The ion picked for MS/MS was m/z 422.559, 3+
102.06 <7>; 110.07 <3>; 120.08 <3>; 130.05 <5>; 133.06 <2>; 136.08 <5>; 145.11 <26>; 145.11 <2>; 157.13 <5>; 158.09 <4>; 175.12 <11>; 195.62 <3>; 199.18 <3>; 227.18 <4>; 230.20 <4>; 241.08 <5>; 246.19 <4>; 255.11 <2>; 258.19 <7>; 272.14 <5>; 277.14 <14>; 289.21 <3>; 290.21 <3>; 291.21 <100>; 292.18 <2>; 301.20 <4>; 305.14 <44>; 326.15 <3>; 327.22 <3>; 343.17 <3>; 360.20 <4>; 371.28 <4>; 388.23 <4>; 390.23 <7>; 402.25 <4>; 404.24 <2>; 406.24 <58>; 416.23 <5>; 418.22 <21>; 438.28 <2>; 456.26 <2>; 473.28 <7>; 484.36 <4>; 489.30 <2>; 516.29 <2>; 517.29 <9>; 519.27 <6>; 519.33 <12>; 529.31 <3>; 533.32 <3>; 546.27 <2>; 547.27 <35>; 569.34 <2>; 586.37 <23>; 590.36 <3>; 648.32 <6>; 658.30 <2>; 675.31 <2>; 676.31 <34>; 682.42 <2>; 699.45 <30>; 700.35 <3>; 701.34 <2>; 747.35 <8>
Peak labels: 291.21 y1 | 406.24 y2 | 305.14 b1 | 547.27 b3 | 676.31 b4 | 145.11 intact tag | 418.22 b2 | 277.14 a1 | 519.33 y3 | 747.35 b5 | 102.06 E immonium | 390.23 a2 | 648.32 a4 | 519.27 a3 | 388.23 y2-H2O | 590.36 y4 | 658.30 b4-H2O
Best match: [iTRAQ4plex]-C[Carbamidomethyl]IEEAIDK[iTRAQ4plex] (prob. 99%)
Mods: an iTRAQ 4-plex tag on the N-terminus, carbamidomethylation on C1 and an iTRAQ 4-plex tag on K8; Molecular formula: C48[13C]6H92N12[15N]2O18S; Monoisotopic mass: 1264.6577 Da; Explained intensity: 64%; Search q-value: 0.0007; Neutral mass: 1264.655 Da; Order taken from the database: none

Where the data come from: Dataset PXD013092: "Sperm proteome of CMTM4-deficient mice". Sample species: Mus musculus. Recorded for this sample: material: sperm; itraq mix: Cmtm4 knockout and wild type. Protein digestion was performed with trypsin. Tandem mass spectra were obtained on Q Exactive.